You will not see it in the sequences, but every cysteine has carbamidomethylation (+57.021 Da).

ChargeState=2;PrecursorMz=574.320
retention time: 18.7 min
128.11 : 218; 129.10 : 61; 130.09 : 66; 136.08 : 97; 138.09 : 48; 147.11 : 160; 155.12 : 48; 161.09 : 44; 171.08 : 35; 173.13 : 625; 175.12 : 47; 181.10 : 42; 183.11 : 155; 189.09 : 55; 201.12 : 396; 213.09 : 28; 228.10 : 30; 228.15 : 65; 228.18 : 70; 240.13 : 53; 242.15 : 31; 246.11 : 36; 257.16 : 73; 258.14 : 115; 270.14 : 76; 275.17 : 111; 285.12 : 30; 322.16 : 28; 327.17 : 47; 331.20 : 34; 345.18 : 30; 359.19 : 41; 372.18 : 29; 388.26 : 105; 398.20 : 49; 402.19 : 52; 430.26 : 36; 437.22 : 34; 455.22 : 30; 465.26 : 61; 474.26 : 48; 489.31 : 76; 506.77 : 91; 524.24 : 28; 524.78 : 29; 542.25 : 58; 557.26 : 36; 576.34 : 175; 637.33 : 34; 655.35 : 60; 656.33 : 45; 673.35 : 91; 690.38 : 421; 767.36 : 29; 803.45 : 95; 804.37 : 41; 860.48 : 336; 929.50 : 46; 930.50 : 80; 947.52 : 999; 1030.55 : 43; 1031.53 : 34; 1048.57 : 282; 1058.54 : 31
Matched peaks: y9 = 947.52 | a2 = 173.13 | y6 = 690.38 | b2 = 201.12 | y8 = 860.48 | y10 = 1048.57 | y5 = 576.34 | y1 = 147.11 | b2-H2O = 183.11 | y2-NH3 = 258.14 | y2 = 275.17 | y3 = 388.26 | y7 = 803.45 | y6-NH3 = 673.35 | y9-NH3 = 930.50 | y4 = 489.31 | b3-H2O = 270.14 | y2-H2O = 257.16 | y1-NH3 = 130.09 | y1-H2O = 129.10 | y9-H2O++ = 465.26 | internal TS = 189.09 | y9++ = 474.26 | b4-H2O = 327.17 | y9-H2O = 929.50 | internal TS-CO = 161.09 | y10-H2O = 1030.55 | internal TSGL = 359.19 | internal TSG = 246.11 | internal TS-H2O = 171.08 | y10-NH3 = 1031.53 | internal IQ = 242.15 | b4 = 345.18 | internal TSG-H2O = 228.10 | y10++ = 524.78
Candidates, best first:
1. VTSGLNSTIQK (0.99)
Molecular formula: C48H86N14O18
Share of listed intensity explained: 77%
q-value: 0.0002
Precursor neutral mass: 1146.625 Da

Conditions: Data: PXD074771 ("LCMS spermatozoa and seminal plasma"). Sample organism: Equus caballus. Protease: trypsin. Instrument: Q Exactive HF (fragmentation by HCD).